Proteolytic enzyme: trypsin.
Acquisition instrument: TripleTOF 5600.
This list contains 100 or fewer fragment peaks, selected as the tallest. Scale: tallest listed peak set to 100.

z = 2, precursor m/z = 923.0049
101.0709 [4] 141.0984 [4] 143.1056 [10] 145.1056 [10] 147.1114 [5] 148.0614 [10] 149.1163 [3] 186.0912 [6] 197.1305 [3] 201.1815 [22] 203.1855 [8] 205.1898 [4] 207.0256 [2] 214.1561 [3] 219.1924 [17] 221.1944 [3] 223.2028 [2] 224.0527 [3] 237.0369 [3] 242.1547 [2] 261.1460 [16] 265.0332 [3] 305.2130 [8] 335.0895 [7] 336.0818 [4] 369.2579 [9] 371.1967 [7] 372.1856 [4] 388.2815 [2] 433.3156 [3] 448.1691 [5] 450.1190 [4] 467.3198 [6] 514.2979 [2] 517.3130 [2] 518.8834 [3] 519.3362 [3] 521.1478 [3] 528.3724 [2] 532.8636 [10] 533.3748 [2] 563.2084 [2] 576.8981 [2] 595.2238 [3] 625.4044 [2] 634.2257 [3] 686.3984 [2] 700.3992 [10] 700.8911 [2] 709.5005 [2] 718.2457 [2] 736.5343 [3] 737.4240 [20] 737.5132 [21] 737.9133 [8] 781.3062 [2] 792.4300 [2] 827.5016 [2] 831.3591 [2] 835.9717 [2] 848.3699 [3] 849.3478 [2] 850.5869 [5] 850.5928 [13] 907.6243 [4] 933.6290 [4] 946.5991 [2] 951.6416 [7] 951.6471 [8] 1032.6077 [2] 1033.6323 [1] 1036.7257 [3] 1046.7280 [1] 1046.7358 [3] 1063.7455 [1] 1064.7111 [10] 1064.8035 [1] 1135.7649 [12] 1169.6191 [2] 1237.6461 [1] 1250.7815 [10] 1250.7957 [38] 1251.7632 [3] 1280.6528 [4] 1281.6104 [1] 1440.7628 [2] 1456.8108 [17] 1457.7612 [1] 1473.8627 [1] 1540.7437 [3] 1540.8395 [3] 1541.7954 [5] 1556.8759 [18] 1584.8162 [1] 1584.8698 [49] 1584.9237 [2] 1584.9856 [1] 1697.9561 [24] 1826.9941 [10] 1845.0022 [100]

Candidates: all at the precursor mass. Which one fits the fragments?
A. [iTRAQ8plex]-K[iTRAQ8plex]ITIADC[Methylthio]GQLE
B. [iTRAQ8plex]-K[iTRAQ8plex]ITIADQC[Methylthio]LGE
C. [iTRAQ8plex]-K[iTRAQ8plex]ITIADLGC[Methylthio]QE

Option A, [iTRAQ8plex]-K[iTRAQ8plex]ITIADC[Methylthio]GQLE.

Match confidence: 0.99
Explained peaks:
| m/z | ion |
|---|---|
| 101.0709 | immonium Q |
| 148.0614 | y1 |
| 261.1460 | y2 |
| 305.2130 | cleaved tag |
| 371.1967 | y3-H2O |
| 448.1691 | int. C[Methylthio]GQL |
| 595.2238 | y5 |
| 700.3992 | b7++ |
| 737.5132 | b1 |
| 850.5928 | b2 |
| 933.6290 | b3-H2O |
| 951.6471 | b3 |
| 1046.7280 | b4-H2O |
| 1135.7649 | b5 |
| 1250.7957 | b6 |
| 1456.8108 | b8 |
| 1556.8759 | a9 |
| 1584.8698 | b9 |
| 1697.9561 | b10 |
| 1845.0022 | p |